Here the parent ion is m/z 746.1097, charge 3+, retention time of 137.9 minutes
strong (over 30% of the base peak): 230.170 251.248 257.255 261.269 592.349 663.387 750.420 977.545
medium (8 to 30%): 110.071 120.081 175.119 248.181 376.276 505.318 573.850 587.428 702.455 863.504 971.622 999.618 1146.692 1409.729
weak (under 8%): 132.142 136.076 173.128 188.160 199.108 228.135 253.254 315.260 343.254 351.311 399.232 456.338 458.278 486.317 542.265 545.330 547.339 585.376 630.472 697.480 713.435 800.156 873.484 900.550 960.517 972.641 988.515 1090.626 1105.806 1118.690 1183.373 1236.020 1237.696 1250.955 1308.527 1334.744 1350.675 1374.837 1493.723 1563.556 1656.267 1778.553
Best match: (+229.16)-K(+229.16)DPTVFINLSASEK(+229.16)
How sure: near certain
Modifications: a TMT 6/10/11-plex tag on the N-terminus, a TMT 6/10/11-plex tag on K1 and a TMT 6/10/11-plex tag on K14 | Formula: C93[13C]12H173N20[15N]3O29 | Theoretical neutral mass: 2235.3083 Da | Explained intensity: 46% | Bonds covered: 12 of 13 | Protein: Myosin VII (MGAL_10B075869, A0A8B6F9S7) | Residues: 715-728 | Neutral mass: 2235.307 Da | Order taken from the database: P3-T4
Peaks accounted for: {"imm(F)": 120.081, "intact tag": 230.170, "y1+": 376.276, "y2+": 505.318, "b6++": 573.850, "b1+": 587.428, "y3+": 592.349, "y4+": 663.387, "b2+": 702.455, "y5+": 750.420, "y6+": 863.504, "b4+": 900.550, "y7-NH3+": 960.517, "a5+": 971.622, "y7+": 977.545, "b5+": 999.618, "y8+": 1090.626, "a6+": 1118.690, "b6+": 1146.692, "y9+": 1237.696}

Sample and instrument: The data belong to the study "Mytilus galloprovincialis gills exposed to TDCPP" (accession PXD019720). organism=Mytilus galloprovincialis. Proteolysis: trypsin. The instrument was LTQ Orbitrap Elite.